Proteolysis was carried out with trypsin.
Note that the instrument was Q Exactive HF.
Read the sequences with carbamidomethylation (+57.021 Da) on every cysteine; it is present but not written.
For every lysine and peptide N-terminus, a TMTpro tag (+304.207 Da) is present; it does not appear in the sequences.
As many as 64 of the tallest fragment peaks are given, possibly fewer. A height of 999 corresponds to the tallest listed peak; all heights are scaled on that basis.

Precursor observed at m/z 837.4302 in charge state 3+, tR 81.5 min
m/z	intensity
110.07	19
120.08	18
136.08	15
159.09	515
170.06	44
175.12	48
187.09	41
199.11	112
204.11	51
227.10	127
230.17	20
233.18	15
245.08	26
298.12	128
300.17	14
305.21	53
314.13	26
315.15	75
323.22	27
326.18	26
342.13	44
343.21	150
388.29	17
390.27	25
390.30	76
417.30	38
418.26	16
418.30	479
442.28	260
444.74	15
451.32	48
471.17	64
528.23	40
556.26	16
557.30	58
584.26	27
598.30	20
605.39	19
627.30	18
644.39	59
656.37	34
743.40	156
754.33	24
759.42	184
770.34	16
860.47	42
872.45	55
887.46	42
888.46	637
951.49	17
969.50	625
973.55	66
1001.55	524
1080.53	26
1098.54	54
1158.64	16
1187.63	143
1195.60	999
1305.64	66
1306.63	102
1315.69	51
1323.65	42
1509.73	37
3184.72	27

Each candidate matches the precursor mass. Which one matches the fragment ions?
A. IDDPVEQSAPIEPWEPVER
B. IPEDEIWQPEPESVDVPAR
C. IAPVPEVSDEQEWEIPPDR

IPEDEIWQPEPESVDVPAR (B). Matches (b and y ions) = 2 for A, 20 for B and 2 for C.

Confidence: 99%
Peak identities:
159.09 → Imm-W
175.12 → y1
199.11 → int. PE-CO
227.10 → int. PE
245.08 → int. ED
300.17 → int. IW
305.21 → whole tag
314.13 → int. PES
315.15 → int. WQ
326.18 → y3-NH3
342.13 → int. PED
343.21 → y3
390.30 → a1
418.30 → b1
442.28 → y4
471.17 → int. PEDE
528.23 → int. PESVD
557.30 → y5
584.26 → int. PEDEI
598.30 → y11++
627.30 → int. PESVDV
644.39 → b3
656.37 → y6
743.40 → y7
759.42 → b4
770.34 → int. PEDEIW
860.47 → a5
872.45 → y8
888.46 → b5
951.49 → y9-H2O
969.50 → y9
973.55 → a6
1001.55 → b6
1080.53 → y10-H2O
1098.54 → y10
1187.63 → b7
1195.60 → y11
1305.64 → y12-H2O
1306.63 → y12-NH3
1315.69 → b8
1323.65 → y12
1509.73 → y13